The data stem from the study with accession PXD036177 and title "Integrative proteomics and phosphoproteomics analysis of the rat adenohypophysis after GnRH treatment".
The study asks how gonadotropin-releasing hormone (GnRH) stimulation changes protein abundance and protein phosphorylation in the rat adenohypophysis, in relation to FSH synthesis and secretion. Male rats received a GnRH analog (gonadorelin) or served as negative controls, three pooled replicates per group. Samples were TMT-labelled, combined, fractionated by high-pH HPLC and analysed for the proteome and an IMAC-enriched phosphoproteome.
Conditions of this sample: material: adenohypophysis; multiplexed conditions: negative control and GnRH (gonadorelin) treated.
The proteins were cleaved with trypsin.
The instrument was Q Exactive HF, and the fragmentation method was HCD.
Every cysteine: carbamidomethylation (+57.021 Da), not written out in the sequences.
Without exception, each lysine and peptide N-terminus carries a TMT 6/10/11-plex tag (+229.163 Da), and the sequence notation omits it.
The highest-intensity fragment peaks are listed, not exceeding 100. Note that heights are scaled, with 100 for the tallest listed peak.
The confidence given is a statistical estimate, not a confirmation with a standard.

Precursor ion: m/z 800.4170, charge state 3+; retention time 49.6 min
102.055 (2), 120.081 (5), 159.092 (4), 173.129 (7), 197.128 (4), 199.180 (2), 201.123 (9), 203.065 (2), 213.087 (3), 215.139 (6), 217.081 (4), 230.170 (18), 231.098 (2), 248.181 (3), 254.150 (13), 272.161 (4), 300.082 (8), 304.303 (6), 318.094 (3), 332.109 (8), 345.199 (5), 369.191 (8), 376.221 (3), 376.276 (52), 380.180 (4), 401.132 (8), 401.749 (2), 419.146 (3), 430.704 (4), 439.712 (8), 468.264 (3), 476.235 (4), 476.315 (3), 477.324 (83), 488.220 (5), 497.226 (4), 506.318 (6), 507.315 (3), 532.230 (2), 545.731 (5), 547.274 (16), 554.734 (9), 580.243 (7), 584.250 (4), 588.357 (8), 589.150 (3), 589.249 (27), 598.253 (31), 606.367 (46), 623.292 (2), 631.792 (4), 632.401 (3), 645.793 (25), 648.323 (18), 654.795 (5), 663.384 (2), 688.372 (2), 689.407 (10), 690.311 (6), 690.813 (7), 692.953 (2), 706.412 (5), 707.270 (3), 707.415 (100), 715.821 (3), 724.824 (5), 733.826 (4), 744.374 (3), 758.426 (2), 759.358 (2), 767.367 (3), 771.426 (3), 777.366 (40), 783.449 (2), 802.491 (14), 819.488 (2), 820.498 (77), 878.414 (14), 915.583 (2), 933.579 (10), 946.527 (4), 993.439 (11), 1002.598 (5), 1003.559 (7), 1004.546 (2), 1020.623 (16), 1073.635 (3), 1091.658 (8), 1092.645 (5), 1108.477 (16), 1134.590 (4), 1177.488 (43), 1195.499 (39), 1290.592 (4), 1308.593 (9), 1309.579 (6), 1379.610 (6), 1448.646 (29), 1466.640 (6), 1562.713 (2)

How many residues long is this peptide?
Peptide length = 18 residues.

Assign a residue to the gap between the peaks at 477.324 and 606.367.
Gap: 129.043 | Match: glutamate (E) | Residue mass: 129.043

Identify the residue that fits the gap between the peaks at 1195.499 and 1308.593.
Subtraction gives 113.094, which matches the residue mass of leucine or isoleucine (L/I) (113.084).

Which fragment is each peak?
y1 +K (376.28) | y2 +T (477.32) | y3 +E (606.37) | y4 +T (707.42) | y5 +L (820.50) | y6 +I (933.58) | y7 +S (1020.62) | y8 +A (1091.66) | b1 +D (345.20) | b2 +M (476.24) | b3 +A (547.27) | b4 +T (648.32) | b5 +E (777.37) | b6 +T (878.41) | b7 +D (993.44) | b8 +D (1108.48) | b9 +S (1195.50) | b10 +L (1308.59) | b11 +A (1379.61) | b12 +S (1466.64) | y3-H2O (588.36) | y4-H2O (689.41) | y5-H2O (802.49) | y5-H2O++ (401.75) | y6-H2O (915.58) | y7-H2O (1002.60) | y8-H2O (1073.64) | b5-H2O (759.36) | b9-H2O (1177.49) | b10-H2O (1290.59) | b12-H2O (1448.65) | int. SL-CO (173.13) | int. LT-H2O (197.13) | int. SL (201.12) | int. DS (203.07) | int. TE-H2O (213.09) | int. LT (215.14) | int. TD (217.08) | int. TE (231.10) | int. SLA-H2O (254.15) | int. SLA (272.16) | int. DDS-H2O (300.08) | int. DDS (318.09) | int. TDD (332.11) | imm E (102.06) | tag ion (230.17)

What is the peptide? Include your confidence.
DMATETDDSLASILTETK
P(correct): 0.99

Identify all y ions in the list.
y1, y2, y3, y4, y5, y6, y7 and y8.